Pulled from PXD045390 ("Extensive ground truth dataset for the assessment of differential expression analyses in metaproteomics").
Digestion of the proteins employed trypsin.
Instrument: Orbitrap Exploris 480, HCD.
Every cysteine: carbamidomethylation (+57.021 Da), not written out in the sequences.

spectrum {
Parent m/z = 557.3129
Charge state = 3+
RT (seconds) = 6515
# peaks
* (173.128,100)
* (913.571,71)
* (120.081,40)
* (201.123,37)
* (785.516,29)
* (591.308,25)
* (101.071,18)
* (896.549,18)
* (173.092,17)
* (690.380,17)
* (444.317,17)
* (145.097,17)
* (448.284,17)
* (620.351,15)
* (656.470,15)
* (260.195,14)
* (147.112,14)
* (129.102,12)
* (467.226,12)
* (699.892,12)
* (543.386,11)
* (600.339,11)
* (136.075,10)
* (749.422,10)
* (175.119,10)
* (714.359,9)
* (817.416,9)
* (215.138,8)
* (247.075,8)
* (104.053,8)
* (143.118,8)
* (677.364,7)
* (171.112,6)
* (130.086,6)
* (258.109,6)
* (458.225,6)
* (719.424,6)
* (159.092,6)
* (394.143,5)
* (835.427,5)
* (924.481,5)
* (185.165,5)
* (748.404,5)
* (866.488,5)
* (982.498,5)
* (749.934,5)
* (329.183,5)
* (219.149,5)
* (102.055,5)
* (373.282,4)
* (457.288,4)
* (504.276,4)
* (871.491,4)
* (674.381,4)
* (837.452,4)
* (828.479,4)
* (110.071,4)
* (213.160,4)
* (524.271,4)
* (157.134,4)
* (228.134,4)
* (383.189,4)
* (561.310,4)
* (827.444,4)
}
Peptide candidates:
- TAVWDRLPGLVSDLK (90%)
Calculated monoisotopic mass: 1668.9199 Da; Precursor error: -1.8 ppm; Share of listed intensity explained: 14%; Bond coverage: 5 of 14; Measured neutral mass: 1668.917 Da; Order taken from the database: T1-A2, W4-L7, P8-D13
Marked peaks: 173.092 is b2; 145.097 is a2; 260.195 is y2; 147.112 is y1; 129.102 is y1-18; 699.892 is y12^2; 749.422 is y13^2; 130.086 is y1-17; 159.092 is immonium W; 828.479 is y8
Likely interfering peptide: TVQELVALLK, 2+, precursor 557.35. Ions: 201.123 is b2; 329.183 is b3; 373.282 is y3; 444.317 is y4; 458.225 is b4; 543.386 is y5; 656.470 is y6; 785.516 is y7; 913.571 is y8